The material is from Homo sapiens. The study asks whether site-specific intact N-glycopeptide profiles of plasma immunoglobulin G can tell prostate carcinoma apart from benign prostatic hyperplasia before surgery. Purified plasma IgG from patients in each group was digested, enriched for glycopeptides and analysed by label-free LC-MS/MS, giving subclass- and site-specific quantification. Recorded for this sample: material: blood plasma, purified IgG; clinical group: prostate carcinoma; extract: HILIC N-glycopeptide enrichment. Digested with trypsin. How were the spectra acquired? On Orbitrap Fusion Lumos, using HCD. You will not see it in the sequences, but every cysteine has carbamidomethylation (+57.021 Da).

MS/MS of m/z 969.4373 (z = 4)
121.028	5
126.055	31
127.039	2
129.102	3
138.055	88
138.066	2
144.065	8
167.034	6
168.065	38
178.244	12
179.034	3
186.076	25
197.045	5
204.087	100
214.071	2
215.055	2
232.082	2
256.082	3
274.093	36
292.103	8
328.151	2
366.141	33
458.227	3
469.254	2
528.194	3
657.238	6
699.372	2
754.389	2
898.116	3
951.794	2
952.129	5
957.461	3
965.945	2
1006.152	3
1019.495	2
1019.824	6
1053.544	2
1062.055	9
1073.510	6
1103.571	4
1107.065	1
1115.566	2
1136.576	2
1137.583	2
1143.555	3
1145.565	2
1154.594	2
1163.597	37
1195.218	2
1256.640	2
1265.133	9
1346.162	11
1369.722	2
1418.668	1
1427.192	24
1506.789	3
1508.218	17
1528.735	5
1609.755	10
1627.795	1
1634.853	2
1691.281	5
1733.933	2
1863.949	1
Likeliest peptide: VDKDLQSLEDILHQVEN[Glycan:HexNAc4Hex4NeuAc1]K - 90%
Modifications: an N-glycan of composition HexNAc4Hex4NeuAc1 on N17; Theoretical neutral mass: 3873.7148 Da; Share of listed intensity explained: 77%; Cleavages seen: 8 of 17; From protein: Fibrinogen gamma chain (FGG, P02679); Species: Homo sapiens
Explained peaks: 204.087 is ox HexNAc, 138.055 is ox HexNAc fragment, 168.065 is ox HexNAc-2H2O, 1163.597 is Y1²⁺, 274.093 is ox NeuAc-H2O, 366.141 is ox HexHexNAc, 186.076 is ox HexNAc-H2O, 1427.192 is Y4²⁺, 1508.218 is Y5²⁺, 1346.162 is Y3²⁺, 1062.055 is Y0²⁺, 1265.133 is Y2²⁺, 144.065 is ox HexNAc fragment, 292.103 is ox NeuAc, 657.238 is ox HexHexNAcNeuAc, 952.129 is Y4³⁺ M+1, 129.102 is y1-H2O, 458.227 is b4, 1143.555 is b10, 1506.789 is b13, 528.194 is ox Hex2HexNAc, 1115.566 is a10, 1256.640 is b11, 951.794 is Y4³⁺, 754.389 is y6, 1369.722 is b12, 1634.853 is b14, 1733.933 is b15, 699.372 is b6